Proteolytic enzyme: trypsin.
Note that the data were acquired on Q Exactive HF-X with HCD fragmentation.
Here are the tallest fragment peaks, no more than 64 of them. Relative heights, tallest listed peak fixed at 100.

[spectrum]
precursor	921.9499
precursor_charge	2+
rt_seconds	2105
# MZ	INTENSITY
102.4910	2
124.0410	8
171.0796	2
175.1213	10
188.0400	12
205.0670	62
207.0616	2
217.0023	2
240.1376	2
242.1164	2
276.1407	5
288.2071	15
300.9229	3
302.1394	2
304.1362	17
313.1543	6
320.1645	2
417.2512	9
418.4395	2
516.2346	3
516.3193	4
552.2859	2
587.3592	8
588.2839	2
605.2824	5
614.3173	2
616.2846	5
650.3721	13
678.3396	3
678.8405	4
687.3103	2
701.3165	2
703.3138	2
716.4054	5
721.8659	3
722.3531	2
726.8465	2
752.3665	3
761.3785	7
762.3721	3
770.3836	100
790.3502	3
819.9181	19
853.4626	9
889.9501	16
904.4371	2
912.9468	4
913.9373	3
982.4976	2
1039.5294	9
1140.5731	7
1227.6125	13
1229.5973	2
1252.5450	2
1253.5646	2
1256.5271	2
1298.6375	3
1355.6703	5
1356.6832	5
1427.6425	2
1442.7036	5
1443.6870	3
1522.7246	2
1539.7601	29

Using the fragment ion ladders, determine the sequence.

The precursor ion at m/z 921.9499 carries charge 2+, so its neutral mass is 1841.885 Da.

Take water plus a proton (19.018) as the start and read the y series from the C-terminus:
y1 175.1213: +156.1035 = R
y2 288.2071: +113.0858 = L/I
y3 417.2512: +129.0441 = E
y4 516.3193: +99.0681 = V
y5 587.3592: +71.0399 = A
y6 716.4054: +129.0462 = E
y7 853.4626: +137.0572 = H
y? 1039.5294: +186.0668 = perhaps W, or A + D, or E + G (order unknown)
y? 1140.5731: +101.0437 = T
y? 1227.6125: +87.0394 = S
y? 1355.6703: +128.0578 = perhaps Q, or A + G (order unknown)
y? 1442.7036: +87.0333 = S
y? 1539.7601: +97.0565 = P
Delta (MH+ - last y): 303.13 = perhaps M(+15.99) + R (order unknown)

The b ladder begins at 1.007 (a proton) and is read from the N-terminus:
b2 205.0670: +204.0597 = perhaps G + M(+15.99) (order unknown)
b3 304.1362: +99.0692 = V
b? 616.2846: +312.1484 = an unresolved gap
b? 703.3138: +87.0292 = S
b? 1256.5271: +553.2133 = an unresolved gap

So far the sequence reads [gap 204.0597]VPS[gap 128.0578]ST[gap 186.0668]HEAVELR, with masses in place of the unread parts. Read L as L or I.

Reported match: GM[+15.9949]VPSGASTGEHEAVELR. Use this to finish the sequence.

204.0597: GM[+15.9949], 204.057 by calculation
128.0578: GA, 128.059 by calculation
186.0668: GE, 186.064 by calculation
Total: 1841.858 Da calculated, 1841.885 Da from the precursor.

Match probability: 0.99
Identified fragments:
175.1213 → y1
205.0670 → b2
240.1376 → b3-CH4SO
242.1164 → internal PSG
276.1407 → a3
288.2071 → y2
304.1362 → b3
313.1543 → internal PSGA
417.2512 → y3
516.3193 → y4
552.2859 → b7-CH4SO
587.3592 → y5
588.2839 → a7
616.2846 → b7
678.3396 → y13(2+)
678.8405 → y13(2+) iso1
703.3138 → b8
716.4054 → y6
761.3785 → y15-H2O(2+)
770.3836 → y15(2+)
819.9181 → y16(2+)
853.4626 → y7
889.9501 → prec-CH4SO(2+)
912.9468 → prec-H2O(2+)
1039.5294 → y9
1140.5731 → y10
1227.6125 → y11
1256.5271 → b13
1355.6703 → y13
1356.6832 → y13 iso1
1442.7036 → y14
1522.7246 → y15-NH3
1539.7601 → y15